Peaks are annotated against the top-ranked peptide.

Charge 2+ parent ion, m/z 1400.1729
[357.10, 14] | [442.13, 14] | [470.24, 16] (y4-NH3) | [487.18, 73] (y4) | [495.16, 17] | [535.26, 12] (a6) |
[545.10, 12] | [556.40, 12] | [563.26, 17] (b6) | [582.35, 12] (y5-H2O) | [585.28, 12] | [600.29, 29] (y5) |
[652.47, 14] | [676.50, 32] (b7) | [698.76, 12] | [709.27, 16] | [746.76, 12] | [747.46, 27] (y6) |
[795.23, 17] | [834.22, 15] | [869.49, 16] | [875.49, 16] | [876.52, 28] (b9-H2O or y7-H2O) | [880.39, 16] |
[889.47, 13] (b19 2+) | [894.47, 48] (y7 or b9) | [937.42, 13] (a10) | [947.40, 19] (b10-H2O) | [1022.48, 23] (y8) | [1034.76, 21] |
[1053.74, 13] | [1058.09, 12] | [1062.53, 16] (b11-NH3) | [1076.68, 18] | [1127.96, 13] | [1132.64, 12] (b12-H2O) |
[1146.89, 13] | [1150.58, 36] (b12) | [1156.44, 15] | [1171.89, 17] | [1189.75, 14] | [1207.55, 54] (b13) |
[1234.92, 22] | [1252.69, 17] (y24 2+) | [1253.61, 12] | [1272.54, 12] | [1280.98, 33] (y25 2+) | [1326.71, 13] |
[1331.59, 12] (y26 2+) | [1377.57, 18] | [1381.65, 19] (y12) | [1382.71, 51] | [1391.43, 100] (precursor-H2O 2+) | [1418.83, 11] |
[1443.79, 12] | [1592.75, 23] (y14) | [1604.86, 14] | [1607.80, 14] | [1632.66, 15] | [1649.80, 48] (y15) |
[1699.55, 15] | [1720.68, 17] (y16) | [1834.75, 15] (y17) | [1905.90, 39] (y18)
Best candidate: HTGPGILSMANAGPNTNGSQFFIC(cam)TAK(+8)
Confidence: 99%
PTMs: carbamidomethylation on C24 and a heavy SILAC label on K27 | Error: -1.7 ppm | Explained intensity: 59% | Taxon: Homo sapiens | Neutral mass: 2798.331 Da | Order not fixed by the main ion series: P4-I6, S8-M9, P14-N15, T16-S19, Q20-F21, C24-K27

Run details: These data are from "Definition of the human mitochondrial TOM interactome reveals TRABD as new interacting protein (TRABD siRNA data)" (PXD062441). The biological material was derived from Homo sapiens. Recorded for this sample: strain: HEK293 Flp-In T-REx; material: whole cell lysate; medium: SILAC DMEM high glucose with 10% dialyzed FBS; time: 72 h after siRNA transfection; silac mix: TRABD siRNA versus non-targeting siRNA. Enzyme: trypsin. Instrument: Orbitrap Ascend, HCD. MS2 resolution: low (0.5 m/z tolerance).